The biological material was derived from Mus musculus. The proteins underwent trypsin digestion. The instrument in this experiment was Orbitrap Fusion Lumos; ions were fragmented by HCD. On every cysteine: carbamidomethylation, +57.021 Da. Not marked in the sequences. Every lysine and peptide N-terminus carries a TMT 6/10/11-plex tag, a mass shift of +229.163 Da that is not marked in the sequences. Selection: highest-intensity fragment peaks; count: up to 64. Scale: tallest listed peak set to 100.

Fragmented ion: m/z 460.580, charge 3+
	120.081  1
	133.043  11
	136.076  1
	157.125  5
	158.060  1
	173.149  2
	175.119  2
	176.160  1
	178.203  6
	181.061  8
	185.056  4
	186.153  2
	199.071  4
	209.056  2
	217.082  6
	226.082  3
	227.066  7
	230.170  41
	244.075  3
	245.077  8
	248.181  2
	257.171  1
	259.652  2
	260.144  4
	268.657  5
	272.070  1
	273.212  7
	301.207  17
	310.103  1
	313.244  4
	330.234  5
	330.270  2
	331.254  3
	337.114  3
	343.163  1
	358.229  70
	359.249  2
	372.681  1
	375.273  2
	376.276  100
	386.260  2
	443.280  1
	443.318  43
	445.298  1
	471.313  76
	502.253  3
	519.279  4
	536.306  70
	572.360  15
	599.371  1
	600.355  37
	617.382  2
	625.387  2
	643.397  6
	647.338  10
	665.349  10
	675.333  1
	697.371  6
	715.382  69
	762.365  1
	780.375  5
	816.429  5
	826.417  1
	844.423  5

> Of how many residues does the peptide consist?
8 residues in total.

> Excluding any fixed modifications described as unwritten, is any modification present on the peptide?
Nope.

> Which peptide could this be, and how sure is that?
AGLEDECK
Reliability: 99%

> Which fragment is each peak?
y(1)	376.28
y(2)	536.31
y(2)^2+	268.66
y(3)	665.35
y(4)	780.38
b(1)	301.21
b(2)	358.23
b(3)	471.31
b(4)	600.36
b(5)	715.38
b(6)	844.42
y(1)-NH3	359.25
y(2)-NH3	519.28
y(2)-NH3^2+	260.14
y(3)-H2O	647.34
y(4)-H2O	762.37
b(5)-H2O	697.37
b(6)-H2O	826.42
a(1)	273.21
a(2)	330.23
a(3)	443.32
a(4)	572.36
a(6)	816.43
ED-CO internal	217.08
ED-H2O internal	227.07
ED internal	245.08
imm C(cam)	133.04
whole tag	230.17

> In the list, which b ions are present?
b1, b2, b3, b4, b5 and b6.

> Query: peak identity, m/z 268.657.
Ion: y(2)^2+. m/z: 268.657. Corresponds to the last 2 residues (CK), charge 2+.

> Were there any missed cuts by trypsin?
The peptide contains none.